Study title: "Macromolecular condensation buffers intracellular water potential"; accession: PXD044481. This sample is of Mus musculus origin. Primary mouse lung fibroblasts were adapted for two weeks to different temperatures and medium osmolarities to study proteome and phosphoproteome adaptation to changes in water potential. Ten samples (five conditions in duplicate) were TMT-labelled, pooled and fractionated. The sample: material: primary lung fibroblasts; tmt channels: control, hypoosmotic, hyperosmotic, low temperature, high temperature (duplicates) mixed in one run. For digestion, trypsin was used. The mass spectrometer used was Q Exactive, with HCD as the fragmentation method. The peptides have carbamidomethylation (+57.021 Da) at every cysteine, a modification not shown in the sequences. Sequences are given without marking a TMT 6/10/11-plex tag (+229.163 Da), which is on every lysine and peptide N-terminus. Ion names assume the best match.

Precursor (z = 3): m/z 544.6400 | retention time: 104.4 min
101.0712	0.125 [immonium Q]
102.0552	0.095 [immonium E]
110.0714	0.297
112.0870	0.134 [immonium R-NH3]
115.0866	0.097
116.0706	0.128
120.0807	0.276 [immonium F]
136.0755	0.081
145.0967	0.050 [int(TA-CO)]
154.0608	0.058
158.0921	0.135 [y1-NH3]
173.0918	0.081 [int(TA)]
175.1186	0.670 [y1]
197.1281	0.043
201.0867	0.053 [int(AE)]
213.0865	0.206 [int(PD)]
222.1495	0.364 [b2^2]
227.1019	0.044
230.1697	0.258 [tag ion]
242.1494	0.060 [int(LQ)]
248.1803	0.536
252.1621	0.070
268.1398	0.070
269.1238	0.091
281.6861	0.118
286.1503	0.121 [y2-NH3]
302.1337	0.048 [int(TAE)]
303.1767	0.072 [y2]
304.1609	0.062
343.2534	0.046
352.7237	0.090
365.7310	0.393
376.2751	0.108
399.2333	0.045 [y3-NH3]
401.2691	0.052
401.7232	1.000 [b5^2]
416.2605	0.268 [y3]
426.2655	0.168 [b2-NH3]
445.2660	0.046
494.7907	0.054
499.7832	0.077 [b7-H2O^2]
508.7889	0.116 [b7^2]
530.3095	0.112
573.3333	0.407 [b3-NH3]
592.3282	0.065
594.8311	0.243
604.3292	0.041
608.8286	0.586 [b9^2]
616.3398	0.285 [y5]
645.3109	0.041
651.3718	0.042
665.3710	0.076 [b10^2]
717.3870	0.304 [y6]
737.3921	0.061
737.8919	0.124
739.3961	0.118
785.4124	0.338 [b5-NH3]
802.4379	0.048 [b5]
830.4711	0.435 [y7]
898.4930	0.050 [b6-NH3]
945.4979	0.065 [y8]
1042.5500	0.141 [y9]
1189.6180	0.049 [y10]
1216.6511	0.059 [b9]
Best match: GRFPDLTAELQR [0.99]
Calculated monoisotopic mass: 1630.8994 Da
Bond coverage: 9 of 11
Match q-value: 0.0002
Source protein: DNA mismatch repair protein Msh6 (Msh6, P54276)
Taxon: Mus musculus
Residues the ladder does not order: G1-R2, A8-E9